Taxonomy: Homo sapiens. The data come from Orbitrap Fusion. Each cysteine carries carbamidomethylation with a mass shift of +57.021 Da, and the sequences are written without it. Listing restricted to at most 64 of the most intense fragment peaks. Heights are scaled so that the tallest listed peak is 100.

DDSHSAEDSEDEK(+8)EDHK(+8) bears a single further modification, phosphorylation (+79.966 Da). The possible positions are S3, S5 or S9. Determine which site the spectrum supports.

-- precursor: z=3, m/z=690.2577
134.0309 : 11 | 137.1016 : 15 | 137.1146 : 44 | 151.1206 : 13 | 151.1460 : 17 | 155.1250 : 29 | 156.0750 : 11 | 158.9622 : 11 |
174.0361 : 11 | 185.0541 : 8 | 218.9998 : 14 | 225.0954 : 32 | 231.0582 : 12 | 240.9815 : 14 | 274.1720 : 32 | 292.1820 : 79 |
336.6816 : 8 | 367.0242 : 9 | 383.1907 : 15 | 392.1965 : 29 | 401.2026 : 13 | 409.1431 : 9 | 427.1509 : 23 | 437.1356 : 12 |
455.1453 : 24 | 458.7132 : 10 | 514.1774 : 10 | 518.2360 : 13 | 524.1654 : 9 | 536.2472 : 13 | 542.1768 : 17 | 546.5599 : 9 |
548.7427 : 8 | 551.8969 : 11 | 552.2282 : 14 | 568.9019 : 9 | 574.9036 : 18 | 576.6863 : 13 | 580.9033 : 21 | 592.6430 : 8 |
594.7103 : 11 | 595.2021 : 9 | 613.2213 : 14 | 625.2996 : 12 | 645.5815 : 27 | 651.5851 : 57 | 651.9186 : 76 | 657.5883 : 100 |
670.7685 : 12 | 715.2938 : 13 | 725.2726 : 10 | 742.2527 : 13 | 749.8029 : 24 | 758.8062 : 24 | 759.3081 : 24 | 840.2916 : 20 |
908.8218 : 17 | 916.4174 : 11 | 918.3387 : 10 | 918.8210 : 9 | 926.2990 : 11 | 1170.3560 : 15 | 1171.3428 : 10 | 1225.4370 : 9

With the modification at S9, the peptide reads DDSHSAEDS(ph)EDEK(+8)EDHK(+8). With the modification on S9 there is a fit to b(5) at 542.1768 and b(7) at 742.2527; with it on S5 there is not. Fits S9, not S3: b(4) at 455.1453, b(5) at 542.1768 and b(7) at 742.2527.

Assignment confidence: 0.98
Fragment annotation: 155.1250 is y(1) | 292.1820 is y(2) | 536.2472 is y(4) | 336.6816 is y(5)^2+ | 401.2026 is y(6)^2+ | 916.4174 is y(7) | 458.7132 is y(7)^2+ | 231.0582 is b(2) | 455.1453 is b(4) | 542.1768 is b(5) | 742.2527 is b(7) | 137.1146 is y(1)-H2O | 274.1720 is y(2)-H2O | 518.2360 is y(4)-H2O | 392.1965 is y(6)-H2O^2+ | 715.2938 is y(12)-H3PO4^2+ | 758.8062 is y(13)-H3PO4^2+ | 437.1356 is b(4)-H2O | 524.1654 is b(5)-H2O | 595.2021 is b(6)-H2O | 926.2990 is b(9)-H3PO4 | 1170.3560 is b(11)-H3PO4 | 840.2916 is b(15)-H3PO4^2+ | 908.8218 is b(16)-H3PO4^2+ | 427.1509 is a(4) | 514.1774 is a(5) | 657.5883 is precursor-H3PO4^3+ | 225.0954 is int. SH | 759.3081 is y(13)-H3PO4^2+ iso1 | 1171.3428 is b(11)-H3PO4 iso1